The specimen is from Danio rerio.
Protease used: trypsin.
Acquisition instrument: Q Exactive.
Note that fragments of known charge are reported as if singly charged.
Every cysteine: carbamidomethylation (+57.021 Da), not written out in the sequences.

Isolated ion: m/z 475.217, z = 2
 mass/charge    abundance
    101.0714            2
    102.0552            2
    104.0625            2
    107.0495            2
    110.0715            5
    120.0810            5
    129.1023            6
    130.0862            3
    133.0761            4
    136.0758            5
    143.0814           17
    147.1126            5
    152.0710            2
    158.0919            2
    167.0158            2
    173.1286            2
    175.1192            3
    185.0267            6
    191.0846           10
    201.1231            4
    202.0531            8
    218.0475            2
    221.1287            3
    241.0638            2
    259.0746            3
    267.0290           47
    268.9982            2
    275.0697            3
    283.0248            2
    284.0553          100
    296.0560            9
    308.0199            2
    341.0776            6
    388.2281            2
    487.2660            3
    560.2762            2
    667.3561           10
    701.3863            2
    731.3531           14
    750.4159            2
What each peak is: {"y1 +K": 147.1126, "y4 +GPW": 487.2660, "y6 +PM[+15.9949]": 731.3531, "y1-H2O": 129.1023, "y1-NH3": 130.0862, "y6-CH4SO": 667.3561, "a2": 191.0846}
Candidate: SMPM[+15.9949]GPWK [toss-up]; SMP[+15.9949]MGPWK [long shot]
The fragments leave the site open.
Measured neutral mass: 948.419 Da